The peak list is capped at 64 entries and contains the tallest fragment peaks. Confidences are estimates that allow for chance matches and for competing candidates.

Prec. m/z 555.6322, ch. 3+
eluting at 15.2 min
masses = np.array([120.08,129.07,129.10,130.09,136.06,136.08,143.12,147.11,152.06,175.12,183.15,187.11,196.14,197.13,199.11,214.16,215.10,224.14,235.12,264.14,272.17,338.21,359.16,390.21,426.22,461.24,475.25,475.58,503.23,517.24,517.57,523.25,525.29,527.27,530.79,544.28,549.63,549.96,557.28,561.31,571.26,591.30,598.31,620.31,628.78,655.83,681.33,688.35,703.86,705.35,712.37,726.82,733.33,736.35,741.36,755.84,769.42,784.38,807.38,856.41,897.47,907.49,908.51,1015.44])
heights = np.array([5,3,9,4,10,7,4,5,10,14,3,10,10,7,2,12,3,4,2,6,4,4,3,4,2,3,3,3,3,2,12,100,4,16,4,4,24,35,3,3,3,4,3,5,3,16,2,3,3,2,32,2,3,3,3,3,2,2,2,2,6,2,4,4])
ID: QILAQRVDVDHQSR
Assignment confidence: 99%
Close rivals: none
Mods: none | Elemental formula: C69H117N25O23 | Backbone bonds with an ion: 7 of 13 | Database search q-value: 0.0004 | Taxon: Caulobacter vibrioides | Measured neutral mass: 1663.875 Da
Identified fragments: y_1 (175.12) | y_3 (390.21) | y_4 (527.27) | y_4++ (264.14) | y_6 (741.36) | y_10++ (620.31) | y_11++ (655.83) | y_12++ (712.37) | y_12+++ (475.25) | y_12-NH3++ (703.86) | b_2-H2O (224.14) | b_3-NH3 (338.21) | b_8-NH3 (907.49) | a_2 (214.16) | precursor-H2O+++ (549.63) | precursor-NH3+++ (549.96) | y_12+++ isotope (475.58)

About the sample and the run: Biological source: Caulobacter vibrioides NA1000. For digestion, trypsin was used. Instrument: Q Exactive (fragmentation by HCD).